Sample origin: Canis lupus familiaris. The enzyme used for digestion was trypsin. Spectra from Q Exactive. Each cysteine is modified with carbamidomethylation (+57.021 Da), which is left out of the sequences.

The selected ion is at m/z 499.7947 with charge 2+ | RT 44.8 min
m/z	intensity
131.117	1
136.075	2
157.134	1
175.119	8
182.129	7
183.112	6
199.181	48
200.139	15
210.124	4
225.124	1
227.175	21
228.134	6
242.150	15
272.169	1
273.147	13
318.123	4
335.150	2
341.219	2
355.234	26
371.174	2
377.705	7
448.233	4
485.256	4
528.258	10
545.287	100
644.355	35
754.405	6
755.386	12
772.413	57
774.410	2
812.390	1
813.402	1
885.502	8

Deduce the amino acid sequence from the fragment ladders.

For the precursor at m/z 499.7947 in charge state 2+, the neutral mass is 997.575 Da.

y-ion ladder, read starting at the C-terminus, from H2O plus a proton (19.018):
y1 175.119: +156.101 = R
y2 335.150: +160.031 = C(+57.02)
y3 448.233: +113.083 = L/I
y4 545.287: +97.054 = P
y5 644.355: +99.068 = V
y6 772.413: +128.058 = Q
y7 885.502: +113.089 = L/I
From the end of the y ladder to the whole peptide (MH+): 113.08 = L/I

Start at 1.007 (a proton) and follow the b series from the N-terminus:
b2 227.175: +226.168 = a gap consistent with L/I + L/I
b3 355.234: +128.059 = Q

The matching peptide is ILQVPLCR; 997.574 Da is its calculated mass. Telling L from I takes more than these masses.

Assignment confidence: very high, 99%
Interpreted peaks:
ion	m/z
y1+	175.119
y2+	335.150
y3+	448.233
y4+	545.287
y4++	273.147
y5+	644.355
y6+	772.413
y7+	885.502
b2+	227.175
b3+	355.234
y2-NH3+	318.123
y4-NH3+	528.258
y6-NH3+	755.386
a2+	199.181
internal QV-CO	200.139
internal QV	228.134
internal LQ	242.150
internal LQV	341.219
internal PLC	371.174